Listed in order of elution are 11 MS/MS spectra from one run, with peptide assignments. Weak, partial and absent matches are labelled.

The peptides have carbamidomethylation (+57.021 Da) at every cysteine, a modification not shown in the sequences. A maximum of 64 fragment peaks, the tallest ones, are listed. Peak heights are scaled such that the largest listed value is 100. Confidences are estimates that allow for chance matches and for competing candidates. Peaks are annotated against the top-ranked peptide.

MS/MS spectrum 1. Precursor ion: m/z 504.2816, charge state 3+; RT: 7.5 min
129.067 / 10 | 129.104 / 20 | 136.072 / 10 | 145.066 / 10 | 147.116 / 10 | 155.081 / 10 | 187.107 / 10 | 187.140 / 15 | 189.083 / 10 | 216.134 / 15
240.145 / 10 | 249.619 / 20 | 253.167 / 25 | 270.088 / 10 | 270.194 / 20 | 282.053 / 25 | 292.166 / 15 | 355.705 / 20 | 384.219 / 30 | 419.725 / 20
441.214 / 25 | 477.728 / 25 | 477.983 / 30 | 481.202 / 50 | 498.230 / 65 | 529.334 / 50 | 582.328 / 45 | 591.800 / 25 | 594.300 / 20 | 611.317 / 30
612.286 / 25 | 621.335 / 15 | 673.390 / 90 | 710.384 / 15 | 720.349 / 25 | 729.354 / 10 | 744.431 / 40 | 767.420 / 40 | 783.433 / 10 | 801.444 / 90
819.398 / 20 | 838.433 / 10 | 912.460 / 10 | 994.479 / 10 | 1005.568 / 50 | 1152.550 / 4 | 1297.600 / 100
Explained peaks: internal GA 129.067, y1-H2O 129.104, internal PG 155.081, b2-NH3 253.167, b2 270.194, b7^2+ 355.705, b8^2+ 384.219, b9^2+ 419.725, internal PGSAQ 441.214, internal PGSAQG 498.230, y5 529.334, b6 582.328, y14^2+ 621.335, y7 673.390, b7 710.384, y8 744.431, b8 767.420, y9-H2O 783.433, y9 801.444, y10-NH3 912.460
Best hit: LRPGSAQGAGSPALTK
Match probability: 0.90
Mass error: -2.2 ppm

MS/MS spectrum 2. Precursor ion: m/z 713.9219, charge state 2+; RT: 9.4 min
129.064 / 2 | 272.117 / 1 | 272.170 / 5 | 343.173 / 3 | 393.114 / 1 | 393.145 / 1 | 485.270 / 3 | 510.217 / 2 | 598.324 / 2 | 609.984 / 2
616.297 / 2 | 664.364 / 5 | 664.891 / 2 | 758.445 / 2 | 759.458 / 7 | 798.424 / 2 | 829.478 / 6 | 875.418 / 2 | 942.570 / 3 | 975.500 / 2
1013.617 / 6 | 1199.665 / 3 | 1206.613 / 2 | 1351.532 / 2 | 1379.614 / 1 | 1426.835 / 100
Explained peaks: b5 485.270, y6 758.445, b8 798.424, y7 829.478, y8 942.570, y9 1013.617, y11 1199.665, p 1426.835
Best hit: VKDAALAENKVLR
Match probability: 0.90
Mass error: -0.8 ppm

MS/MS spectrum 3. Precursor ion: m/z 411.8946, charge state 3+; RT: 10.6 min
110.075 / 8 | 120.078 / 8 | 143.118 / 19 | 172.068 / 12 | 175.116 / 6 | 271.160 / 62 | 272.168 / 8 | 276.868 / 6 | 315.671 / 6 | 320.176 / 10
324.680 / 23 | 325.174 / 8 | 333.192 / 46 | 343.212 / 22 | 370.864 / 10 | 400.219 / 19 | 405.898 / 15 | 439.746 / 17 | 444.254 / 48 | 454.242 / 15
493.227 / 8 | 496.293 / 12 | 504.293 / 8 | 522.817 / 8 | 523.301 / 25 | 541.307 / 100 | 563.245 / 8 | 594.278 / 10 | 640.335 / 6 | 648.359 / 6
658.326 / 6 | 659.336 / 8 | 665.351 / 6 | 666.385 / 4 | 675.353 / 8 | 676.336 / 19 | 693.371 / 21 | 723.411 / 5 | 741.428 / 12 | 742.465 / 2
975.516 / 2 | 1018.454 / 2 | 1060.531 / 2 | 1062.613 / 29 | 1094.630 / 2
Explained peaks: y1 175.116, y5^2+ 271.160, y2 272.168, y3 343.212, p-H2O^3+ 405.898, y8^2+ 439.746, y4 444.254, y9^2+ 496.293, y5-H2O 523.301, y5 541.307, b7-H2O 675.353, b7-NH3 676.336, b7 693.371, y7-H2O 723.411, y7 741.428, y10 1062.613
Best hit: GNAIHSLPTAPR
Match probability: 0.99
Mass error: -0.5 ppm

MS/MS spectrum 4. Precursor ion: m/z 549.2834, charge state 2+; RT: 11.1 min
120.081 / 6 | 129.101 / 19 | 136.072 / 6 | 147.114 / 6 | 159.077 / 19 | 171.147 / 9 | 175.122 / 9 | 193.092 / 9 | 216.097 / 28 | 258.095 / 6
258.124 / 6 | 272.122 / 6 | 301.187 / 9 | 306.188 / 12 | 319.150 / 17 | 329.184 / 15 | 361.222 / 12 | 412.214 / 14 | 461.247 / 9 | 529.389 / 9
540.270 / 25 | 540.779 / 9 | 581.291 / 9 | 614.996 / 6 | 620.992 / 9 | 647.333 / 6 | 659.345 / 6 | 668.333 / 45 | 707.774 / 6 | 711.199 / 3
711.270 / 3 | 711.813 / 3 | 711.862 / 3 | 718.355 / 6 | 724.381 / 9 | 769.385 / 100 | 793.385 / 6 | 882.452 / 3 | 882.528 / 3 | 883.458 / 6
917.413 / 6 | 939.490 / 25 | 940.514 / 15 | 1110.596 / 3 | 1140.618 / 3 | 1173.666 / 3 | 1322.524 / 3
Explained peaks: b2 159.077, b3 216.097, a4 301.187, b4 329.184, y3 361.222, b5-H2O 412.214, y9-H2O^2+ 461.247, p-H2O^2+ 540.270, p-NH3^2+ 540.779, y6 668.333, y7 769.385, y8 882.452, y9 939.490
Best hit: SAGLTSGYVSR
Match probability: 0.99
Mass error: +0.9 ppm

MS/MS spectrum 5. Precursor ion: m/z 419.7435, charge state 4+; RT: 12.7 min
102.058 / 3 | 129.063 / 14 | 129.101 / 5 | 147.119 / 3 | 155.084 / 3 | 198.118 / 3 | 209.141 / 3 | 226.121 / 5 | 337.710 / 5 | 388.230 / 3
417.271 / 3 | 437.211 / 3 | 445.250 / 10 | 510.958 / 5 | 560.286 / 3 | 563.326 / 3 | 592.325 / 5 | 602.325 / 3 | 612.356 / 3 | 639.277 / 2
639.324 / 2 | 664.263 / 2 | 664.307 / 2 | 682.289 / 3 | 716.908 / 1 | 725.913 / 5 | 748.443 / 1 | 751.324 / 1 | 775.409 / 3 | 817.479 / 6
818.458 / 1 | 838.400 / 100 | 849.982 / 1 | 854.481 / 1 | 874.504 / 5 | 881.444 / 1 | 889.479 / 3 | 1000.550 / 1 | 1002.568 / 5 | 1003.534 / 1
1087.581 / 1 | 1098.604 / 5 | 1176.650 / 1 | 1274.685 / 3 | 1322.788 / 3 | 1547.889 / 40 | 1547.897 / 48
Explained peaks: y1-H2O 129.101, y4^2+ 209.141, b3 226.121, y12^2+ 612.356, y14-H2O^2+ 716.908, y14^2+ 725.913, y8 817.479, y9 874.504, y13 1322.788, y15 1547.889
Best hit: GAPQVVLHGSALEAAKK
Match probability: 0.90
Mass error: +1.9 ppm

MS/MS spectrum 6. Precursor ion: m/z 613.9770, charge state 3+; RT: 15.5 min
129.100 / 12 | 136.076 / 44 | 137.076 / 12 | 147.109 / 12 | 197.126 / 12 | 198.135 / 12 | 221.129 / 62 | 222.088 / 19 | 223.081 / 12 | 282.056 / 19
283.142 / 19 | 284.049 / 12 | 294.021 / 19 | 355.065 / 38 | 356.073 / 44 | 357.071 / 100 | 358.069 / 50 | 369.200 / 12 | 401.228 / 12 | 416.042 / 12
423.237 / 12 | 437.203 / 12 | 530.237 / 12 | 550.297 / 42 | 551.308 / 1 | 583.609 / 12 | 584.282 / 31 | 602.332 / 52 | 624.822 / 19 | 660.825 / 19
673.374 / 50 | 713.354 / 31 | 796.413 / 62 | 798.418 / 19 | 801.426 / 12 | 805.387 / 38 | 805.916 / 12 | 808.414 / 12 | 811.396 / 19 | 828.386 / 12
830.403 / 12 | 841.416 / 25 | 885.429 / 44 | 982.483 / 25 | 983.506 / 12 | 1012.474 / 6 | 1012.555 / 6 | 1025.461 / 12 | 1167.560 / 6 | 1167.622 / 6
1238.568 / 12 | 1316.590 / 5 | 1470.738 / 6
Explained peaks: a2 221.129, internal PGQ 283.142, internal PGQAPV 550.297, b13^2+ 584.282, y5 602.332, y14^2+ 660.825, y6 673.374, y17^2+ 796.413, y7 801.426, b9 828.386, y8-NH3 841.416, b10 885.429, b11 982.483, b13 1167.560, b14 1238.568
Best hit: TFALSHGGGGPGQAPVCVK
Match probability: 0.90
Mass error: -0.3 ppm

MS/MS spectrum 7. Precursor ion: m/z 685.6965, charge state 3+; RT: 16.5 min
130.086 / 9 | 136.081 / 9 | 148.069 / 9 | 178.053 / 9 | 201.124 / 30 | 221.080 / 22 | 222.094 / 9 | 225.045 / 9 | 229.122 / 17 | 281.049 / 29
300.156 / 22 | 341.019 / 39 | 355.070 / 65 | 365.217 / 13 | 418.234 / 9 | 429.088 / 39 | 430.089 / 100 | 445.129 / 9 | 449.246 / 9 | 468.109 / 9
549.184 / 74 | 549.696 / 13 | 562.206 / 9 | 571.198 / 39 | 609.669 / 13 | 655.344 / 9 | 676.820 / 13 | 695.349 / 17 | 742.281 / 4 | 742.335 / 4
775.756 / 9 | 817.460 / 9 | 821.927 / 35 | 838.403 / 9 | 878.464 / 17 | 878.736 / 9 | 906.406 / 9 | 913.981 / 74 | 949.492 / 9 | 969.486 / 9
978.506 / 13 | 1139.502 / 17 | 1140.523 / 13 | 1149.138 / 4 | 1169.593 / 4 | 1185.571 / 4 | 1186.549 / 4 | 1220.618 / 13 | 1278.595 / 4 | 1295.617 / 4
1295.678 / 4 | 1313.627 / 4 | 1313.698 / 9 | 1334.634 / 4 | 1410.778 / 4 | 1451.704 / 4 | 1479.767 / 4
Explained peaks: y1-NH3 130.086, a2 201.124, b2 229.122, b3 300.156, y3 365.217, y7^2+ 418.234, y7-H2O 817.460, y14^2+ 821.927, y15^2+ 878.464, y16^2+ 913.981, y17-H2O^2+ 969.486, y17^2+ 978.506, b11 1220.618, y11-H2O 1295.678, y11 1313.698, b12 1334.634
Best hit: VEAISNKYISDNKEVFAK
Match probability: 0.90
Mass error: -0.4 ppm

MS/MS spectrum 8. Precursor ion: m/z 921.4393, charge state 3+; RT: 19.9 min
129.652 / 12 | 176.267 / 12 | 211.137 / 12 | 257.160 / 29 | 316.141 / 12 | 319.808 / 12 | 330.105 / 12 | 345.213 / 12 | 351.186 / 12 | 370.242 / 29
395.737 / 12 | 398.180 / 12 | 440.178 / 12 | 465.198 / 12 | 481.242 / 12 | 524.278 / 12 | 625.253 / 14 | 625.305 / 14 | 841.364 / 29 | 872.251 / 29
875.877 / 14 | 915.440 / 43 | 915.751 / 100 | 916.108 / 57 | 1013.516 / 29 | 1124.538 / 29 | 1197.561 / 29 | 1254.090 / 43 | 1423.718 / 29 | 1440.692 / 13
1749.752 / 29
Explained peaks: b2 257.160, b3 370.242, p-H2O^3+ 915.440, p-NH3^3+ 915.751, b9 1013.516, b13 1440.692, y14 1749.752
Best hit: QKLNDSVVEPSNEFHQISNEYER
Match probability: 0.60
Could also be: something else (0.40)

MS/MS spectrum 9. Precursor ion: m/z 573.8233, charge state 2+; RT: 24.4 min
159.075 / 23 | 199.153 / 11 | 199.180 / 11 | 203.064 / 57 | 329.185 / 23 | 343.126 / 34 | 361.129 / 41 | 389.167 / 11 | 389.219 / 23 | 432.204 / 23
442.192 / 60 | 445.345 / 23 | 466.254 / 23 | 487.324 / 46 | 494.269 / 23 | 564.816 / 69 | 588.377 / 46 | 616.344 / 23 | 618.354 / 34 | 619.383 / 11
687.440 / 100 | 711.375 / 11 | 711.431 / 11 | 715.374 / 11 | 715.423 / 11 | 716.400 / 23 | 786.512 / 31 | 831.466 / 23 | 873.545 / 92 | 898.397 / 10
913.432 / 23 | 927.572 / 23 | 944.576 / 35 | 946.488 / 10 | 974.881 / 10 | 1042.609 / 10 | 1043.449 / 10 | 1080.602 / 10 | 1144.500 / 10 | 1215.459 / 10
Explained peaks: internal AS 159.075, b2 203.064, b4-H2O 343.126, b4 361.129, b5-H2O 442.192, y4 487.324, p-H2O^2+ 564.816, y5 588.377, y6 687.440, y7 786.512, y8 873.545, y9 944.576
Best hit: SDASVVTNLLK
Match probability: 0.99
Mass error: +2.5 ppm

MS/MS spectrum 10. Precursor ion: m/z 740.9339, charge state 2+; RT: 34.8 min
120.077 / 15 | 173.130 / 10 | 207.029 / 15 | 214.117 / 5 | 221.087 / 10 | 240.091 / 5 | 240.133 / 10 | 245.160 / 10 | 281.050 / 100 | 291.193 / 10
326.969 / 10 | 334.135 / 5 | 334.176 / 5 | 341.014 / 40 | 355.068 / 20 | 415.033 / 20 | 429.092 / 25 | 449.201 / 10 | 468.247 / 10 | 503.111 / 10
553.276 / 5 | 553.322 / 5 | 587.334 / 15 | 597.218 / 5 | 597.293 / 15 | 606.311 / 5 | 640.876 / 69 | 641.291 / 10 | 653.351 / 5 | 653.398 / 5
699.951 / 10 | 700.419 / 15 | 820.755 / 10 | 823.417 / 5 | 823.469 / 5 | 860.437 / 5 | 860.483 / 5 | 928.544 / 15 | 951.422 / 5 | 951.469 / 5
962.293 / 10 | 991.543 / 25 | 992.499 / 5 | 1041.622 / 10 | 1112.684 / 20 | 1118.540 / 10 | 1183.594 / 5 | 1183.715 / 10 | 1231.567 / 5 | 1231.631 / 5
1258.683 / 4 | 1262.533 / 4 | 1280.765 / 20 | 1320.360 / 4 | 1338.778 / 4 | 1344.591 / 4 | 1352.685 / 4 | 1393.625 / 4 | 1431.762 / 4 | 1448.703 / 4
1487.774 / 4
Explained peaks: a2 173.130, internal PAA 240.133, internal PAAID 468.247, y5 587.334, y12^2+ 640.876, y6 700.419, y8 928.544, y9 1041.622, y11 1183.715, y12 1280.765
Best hit: SLPAAIDILEPLTK
Match probability: 0.90
Mass error: -1.1 ppm

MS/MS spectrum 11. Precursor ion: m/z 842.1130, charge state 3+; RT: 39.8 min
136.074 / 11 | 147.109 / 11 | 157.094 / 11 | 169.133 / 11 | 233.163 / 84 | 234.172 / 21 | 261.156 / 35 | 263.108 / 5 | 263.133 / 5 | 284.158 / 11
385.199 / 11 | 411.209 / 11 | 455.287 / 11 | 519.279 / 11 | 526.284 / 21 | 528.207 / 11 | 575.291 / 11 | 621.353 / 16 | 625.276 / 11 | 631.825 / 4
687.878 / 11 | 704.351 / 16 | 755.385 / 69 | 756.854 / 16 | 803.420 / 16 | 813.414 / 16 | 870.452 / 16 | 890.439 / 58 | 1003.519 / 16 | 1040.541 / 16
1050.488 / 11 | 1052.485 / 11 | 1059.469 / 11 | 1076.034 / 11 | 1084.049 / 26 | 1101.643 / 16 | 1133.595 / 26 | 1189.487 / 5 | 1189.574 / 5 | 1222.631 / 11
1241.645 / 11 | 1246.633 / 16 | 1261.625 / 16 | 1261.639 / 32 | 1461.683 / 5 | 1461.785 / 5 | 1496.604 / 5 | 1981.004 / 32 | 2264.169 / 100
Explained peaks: a2 233.163, b2 261.156, internal PSV 284.158, internal VELL 455.287, internal PSVEL 526.284, b12-H2O^2+ 687.878, y6 704.351, y20^3+ 755.385, y13^2+ 756.854, y7 803.420, y14^2+ 813.414, y8 890.439, y9 1003.519, y18^2+ 1040.541, y19^2+ 1084.049, y11 1246.633, y17 1981.004, y20 2264.169
Best hit: LFPSVELLLHENEISVEDALEK
Match probability: 0.99
Mass error: +2.5 ppm

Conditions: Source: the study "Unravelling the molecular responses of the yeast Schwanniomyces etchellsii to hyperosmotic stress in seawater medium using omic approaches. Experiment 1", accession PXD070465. The sample: organism: Schwanniomyces etchellsii; strain: CECT 11406; material: yeast cells. Proteolysis: trypsin. Spectra from TripleTOF 6600+.